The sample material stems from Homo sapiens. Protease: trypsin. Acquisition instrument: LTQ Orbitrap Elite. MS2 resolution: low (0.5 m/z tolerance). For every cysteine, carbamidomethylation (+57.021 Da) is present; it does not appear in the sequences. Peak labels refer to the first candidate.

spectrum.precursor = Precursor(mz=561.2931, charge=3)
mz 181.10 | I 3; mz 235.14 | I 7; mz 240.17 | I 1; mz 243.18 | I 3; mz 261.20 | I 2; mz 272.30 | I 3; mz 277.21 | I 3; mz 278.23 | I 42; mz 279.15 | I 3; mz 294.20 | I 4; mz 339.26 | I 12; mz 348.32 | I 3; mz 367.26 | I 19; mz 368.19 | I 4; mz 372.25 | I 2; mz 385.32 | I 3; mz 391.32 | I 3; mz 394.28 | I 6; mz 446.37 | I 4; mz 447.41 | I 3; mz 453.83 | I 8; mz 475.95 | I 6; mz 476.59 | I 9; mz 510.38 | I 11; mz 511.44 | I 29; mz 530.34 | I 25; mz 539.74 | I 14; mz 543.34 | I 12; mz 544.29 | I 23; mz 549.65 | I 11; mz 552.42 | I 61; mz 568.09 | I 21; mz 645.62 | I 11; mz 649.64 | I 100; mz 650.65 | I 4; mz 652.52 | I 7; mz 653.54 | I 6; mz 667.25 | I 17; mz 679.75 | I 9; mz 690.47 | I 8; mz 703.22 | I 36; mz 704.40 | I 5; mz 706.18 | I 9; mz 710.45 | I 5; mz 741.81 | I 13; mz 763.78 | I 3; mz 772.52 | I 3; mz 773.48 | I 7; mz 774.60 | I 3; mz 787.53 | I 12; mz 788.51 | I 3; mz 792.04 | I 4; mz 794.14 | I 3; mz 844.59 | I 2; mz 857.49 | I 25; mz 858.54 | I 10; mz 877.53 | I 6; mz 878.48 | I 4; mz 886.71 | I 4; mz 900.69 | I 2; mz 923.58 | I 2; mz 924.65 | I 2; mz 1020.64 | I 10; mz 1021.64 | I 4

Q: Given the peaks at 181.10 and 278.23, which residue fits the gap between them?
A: Peak-to-peak difference 97.13; matches proline (P), residue mass 97.05.

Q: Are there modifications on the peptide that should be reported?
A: Yes, it is modified: a heavy SILAC label on R15.

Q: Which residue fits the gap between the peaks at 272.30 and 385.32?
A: Taking the difference yields 113.02, in agreement with leucine or isoleucine (L/I), residue mass 113.08.

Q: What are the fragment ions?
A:
649.64 → y11++
278.23 → y2
703.22 → b13++
530.34 → b5-H2O
568.09 → y10++
367.26 → b4-H2O
741.81 → y13++
787.53 → y7
645.62 → b12++ or b6
510.38 → y9-H2O++
1020.64 → y9-NH3
706.18 → y12++
690.47 → y6
877.53 → b8-H2O
394.28 → y7++
368.19 → b4-H2O isotope
1021.64 → y9-NH3 isotope
446.37 → y4-H2O
878.48 → b8-H2O isotope
385.32 → b4
788.51 → y7 isotope
272.30 → b3
181.10 → y1
900.69 → y8

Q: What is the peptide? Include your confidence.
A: EAALYPHLPPEADPR[+6.0201], confident, 99%